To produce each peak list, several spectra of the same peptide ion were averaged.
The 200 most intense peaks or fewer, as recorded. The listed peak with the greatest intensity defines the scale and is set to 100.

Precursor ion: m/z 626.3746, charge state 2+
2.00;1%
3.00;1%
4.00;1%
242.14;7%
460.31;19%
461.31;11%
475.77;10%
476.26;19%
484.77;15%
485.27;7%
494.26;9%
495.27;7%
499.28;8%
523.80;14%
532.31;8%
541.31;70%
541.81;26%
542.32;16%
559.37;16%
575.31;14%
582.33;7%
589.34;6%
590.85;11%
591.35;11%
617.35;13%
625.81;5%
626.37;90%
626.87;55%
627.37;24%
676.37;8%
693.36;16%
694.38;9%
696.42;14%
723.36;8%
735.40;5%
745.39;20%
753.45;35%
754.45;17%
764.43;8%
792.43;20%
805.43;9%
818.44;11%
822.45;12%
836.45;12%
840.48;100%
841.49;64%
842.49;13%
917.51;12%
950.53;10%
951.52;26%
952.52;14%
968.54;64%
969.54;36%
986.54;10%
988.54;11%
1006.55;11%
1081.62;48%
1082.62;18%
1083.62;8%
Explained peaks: int(LQ) 242.14; y_4+ 460.31; y_4+ isotope 461.31; y_9-H2O++ 475.77; y_9-NH3++ 476.26; y_9++ 484.77; y_9++ isotope 485.27; b_5+ 499.28; y_10-H2O++ 532.31; y_10++ 541.31; y_10++ isotope 541.81; y_10++ 2nd isotope 542.32; y_5+ 559.37; y_11-NH3++ 582.33; y_11++ 590.85; y_11++ isotope 591.35; prec-H2O++ 617.35; prec++ 626.37; prec++ isotope 626.87; prec++ 2nd isotope 627.37; b_7+ 693.36; y_6+ 696.42; y_7+ 753.45; y_7+ isotope 754.45; a_8+ 764.43; b_8+ 792.43; y_8+ 840.48; y_8+ isotope 841.49; y_8+ 2nd isotope 842.49; y_9-H2O+ 950.53; y_9-NH3+ 951.52; y_9-NH3+ isotope 952.52; y_9+ 968.54; y_9+ isotope 969.54; b_10-H2O+ 988.54; b_10+ 1006.55; y_10+ 1081.62; y_10+ isotope 1082.62; y_10+ 2nd isotope 1083.62
Top hit: AVLQSGHVLTVK
Certainty: 99%
Alternative assignments: none found
Calculated mass: 1250.7347 Da; Matched intensity: 85%; Stretches of unproven order: L9-T10, V11-K12

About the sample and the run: Organism(s): Zea mays. MS/MS fragmentation: CID.